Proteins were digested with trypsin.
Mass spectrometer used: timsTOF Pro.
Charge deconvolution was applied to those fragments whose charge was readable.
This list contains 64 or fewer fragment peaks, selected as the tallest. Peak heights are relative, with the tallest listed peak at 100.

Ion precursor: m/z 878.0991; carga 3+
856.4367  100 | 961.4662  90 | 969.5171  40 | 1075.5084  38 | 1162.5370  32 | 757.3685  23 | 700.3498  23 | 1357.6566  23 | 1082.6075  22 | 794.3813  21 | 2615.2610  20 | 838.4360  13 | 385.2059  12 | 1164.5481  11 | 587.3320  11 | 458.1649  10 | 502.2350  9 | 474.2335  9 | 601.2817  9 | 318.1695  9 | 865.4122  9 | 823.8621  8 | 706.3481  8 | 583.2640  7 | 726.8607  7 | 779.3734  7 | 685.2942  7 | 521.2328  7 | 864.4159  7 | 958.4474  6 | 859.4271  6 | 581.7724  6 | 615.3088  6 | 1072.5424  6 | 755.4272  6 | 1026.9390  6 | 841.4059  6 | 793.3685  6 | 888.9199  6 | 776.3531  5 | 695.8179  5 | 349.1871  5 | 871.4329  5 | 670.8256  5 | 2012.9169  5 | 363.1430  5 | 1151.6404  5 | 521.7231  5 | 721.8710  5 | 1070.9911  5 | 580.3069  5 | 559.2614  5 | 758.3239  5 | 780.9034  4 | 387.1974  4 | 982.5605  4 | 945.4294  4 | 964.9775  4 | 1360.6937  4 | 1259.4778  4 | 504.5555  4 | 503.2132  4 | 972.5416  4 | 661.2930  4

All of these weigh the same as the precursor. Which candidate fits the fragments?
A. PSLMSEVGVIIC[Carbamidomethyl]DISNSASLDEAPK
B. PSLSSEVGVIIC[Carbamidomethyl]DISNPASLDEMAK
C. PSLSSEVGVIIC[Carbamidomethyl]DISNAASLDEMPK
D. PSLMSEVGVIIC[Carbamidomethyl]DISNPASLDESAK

B, peptide PSLSSEVGVIIC[Carbamidomethyl]DISNPASLDEMAK. Count of matched b and y ions: 1 for A, 18 for B, 14 for C and 0 for D.

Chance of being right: 99%
Annotation: y3+ = 349.1871 | y6+ = 706.3481 | y7+ = 793.3685 | y8+ = 864.4159 | y9+ = 961.4662 | y10+ = 1075.5084 | y11+ = 1162.5370 | y11++ = 581.7724 | y13++ = 695.8179 | y16++ = 888.9199 | b4+ = 385.2059 | b6+ = 601.2817 | b7+ = 700.3498 | b8+ = 757.3685 | b9+ = 856.4367 | b10+ = 969.5171 | b11+ = 1082.6075 | b13+ = 1357.6566 | y7-NH3+ = 776.3531 | y15-NH3++ = 823.8621 | y18-NH3++ = 958.4474 | b6-H2O+ = 583.2640 | b9-H2O+ = 838.4360